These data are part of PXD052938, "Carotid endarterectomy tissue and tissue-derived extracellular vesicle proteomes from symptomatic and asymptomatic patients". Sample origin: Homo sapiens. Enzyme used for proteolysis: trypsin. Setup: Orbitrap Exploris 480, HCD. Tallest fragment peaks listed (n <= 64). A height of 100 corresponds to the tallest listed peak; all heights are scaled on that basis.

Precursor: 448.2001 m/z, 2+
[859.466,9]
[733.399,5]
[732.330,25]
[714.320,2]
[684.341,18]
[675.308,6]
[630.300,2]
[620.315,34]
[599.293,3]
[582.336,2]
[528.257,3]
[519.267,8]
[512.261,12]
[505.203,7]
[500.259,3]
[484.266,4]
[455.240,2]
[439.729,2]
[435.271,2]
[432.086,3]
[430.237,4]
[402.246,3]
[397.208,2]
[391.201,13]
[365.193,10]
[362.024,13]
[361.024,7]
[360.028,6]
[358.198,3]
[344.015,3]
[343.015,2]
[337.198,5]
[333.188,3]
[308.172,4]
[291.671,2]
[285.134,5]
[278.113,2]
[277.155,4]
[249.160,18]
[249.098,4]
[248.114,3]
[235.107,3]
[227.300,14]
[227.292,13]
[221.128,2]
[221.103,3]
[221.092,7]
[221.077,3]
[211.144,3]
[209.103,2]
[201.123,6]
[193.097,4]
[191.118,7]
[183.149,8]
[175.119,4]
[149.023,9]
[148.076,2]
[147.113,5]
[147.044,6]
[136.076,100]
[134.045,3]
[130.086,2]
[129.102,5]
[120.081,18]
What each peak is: 134.045 y1 | 221.077 y2 | 505.203 y4 | 675.308 y6 | 732.330 y7 | 221.092 b2 | 278.113 b3 | 391.201 b4 | 528.257 b5 | 714.320 y7-18 | 193.097 a2 | 500.259 a5 | 308.172 GLH internal | 365.193 GGLH internal | 455.240 GLHF internal | 120.081 imm F | 136.076 imm Y
Likeliest peptide: YGGLHFSD (99%)
Modified residues: none | Molecular formula: C41H54N10O13 | Mass error: -1.7 ppm | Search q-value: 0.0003 | From protein: Collagen alpha-2(VI) chain (COL6A2, P12110) | Residues: 96-103 | Protein's organism: Homo sapiens | Precursor neutral mass: 894.386 Da | Cleavage: one end was not made by the enzyme